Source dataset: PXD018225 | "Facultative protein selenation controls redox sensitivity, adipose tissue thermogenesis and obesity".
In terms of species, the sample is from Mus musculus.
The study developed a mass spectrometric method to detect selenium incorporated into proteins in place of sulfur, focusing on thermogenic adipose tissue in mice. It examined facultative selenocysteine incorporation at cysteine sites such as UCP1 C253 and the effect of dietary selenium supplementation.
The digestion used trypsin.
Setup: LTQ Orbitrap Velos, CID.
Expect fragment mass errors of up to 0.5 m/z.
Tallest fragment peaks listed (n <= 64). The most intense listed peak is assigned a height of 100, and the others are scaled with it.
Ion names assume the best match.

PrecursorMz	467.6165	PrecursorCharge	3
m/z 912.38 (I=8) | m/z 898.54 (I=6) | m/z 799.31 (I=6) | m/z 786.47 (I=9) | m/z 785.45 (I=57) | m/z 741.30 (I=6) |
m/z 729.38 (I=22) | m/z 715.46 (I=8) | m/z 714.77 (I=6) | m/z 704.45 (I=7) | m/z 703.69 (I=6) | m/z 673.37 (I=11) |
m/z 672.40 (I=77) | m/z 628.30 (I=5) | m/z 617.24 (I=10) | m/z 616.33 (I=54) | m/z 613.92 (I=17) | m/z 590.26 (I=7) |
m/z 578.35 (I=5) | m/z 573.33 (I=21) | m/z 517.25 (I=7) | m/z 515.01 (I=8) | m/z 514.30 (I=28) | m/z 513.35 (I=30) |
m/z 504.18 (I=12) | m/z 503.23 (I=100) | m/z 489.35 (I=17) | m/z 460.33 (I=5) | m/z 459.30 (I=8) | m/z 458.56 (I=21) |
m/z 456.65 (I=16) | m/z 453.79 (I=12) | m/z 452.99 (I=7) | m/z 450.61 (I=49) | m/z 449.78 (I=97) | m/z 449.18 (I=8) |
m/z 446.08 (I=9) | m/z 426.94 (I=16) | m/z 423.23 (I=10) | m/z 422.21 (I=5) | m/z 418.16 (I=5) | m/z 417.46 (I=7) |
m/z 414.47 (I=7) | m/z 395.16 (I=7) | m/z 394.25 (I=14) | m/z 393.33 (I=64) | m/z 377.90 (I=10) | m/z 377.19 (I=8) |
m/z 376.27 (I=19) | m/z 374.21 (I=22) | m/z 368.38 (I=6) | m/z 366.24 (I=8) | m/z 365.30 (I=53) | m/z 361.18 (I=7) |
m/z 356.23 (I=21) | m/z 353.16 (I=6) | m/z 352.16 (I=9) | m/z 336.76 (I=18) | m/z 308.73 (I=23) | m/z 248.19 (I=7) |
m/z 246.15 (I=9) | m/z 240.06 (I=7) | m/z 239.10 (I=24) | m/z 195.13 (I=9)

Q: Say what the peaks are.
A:
| m/z | ion |
|---|---|
| 246.15 | y2 +AR |
| 374.21 | y3 +Q |
| 503.23 | y4 +E |
| 616.33 | y5 +L |
| 308.73 | y5++ |
| 729.38 | y6 +L |
| 365.30 | y6++ |
| 573.33 | b3 +[+229.1629]-TEL |
| 672.40 | b4 +V |
| 785.45 | b5 +L |
| 393.33 | b5++ |
| 898.54 | b6 +L |
| 449.78 | b6++ |
| 578.35 | b8++ +EQ |
| 613.92 | b9++ +A |
| 356.23 | y3-H2O or y6-H2O++ |
| 504.18 | y4 isotope |
| 617.24 | y5 isotope |
| 673.37 | b4 isotope |
| 786.47 | b5 isotope |

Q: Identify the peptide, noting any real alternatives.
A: [+229.1629]-TELVLLEQAR, 99%

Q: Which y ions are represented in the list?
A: y2, y3, y4, y5 and y6.